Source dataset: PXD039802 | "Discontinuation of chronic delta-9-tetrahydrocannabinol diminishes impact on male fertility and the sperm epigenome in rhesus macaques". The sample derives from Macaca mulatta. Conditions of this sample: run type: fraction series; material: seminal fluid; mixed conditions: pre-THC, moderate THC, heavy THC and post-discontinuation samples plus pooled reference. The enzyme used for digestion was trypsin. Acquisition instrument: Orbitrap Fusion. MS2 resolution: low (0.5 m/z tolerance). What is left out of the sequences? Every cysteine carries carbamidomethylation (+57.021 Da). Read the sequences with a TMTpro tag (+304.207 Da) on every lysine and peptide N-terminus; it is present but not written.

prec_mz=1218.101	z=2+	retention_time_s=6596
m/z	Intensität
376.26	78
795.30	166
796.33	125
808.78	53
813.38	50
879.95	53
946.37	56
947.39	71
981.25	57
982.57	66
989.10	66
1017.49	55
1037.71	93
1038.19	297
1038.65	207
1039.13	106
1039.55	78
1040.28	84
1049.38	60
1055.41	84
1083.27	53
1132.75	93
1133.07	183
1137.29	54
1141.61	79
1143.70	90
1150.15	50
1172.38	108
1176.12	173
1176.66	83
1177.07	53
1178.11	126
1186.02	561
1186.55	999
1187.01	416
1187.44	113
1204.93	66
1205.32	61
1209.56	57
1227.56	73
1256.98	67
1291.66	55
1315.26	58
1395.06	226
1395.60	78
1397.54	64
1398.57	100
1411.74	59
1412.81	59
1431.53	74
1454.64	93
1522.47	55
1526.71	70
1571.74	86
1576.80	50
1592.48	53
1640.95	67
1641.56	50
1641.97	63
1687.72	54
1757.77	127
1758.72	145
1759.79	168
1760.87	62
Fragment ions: 376.26 b1, 795.30 y7, 981.25 y9, 1038.65 b6, 1227.56 y11, 1397.54 y13, 1454.64 b10, 1526.71 y14, 1640.95 b12
First choice: ALM[Oxidation]LCEGLFVADATDFEGR
Confidence in the match: good, 90%
Mods: oxidation on M3; Molecular formula: C100[13C]7H168N24[15N]2O34S2; Calculated monoisotopic mass: 2434.1833 Da; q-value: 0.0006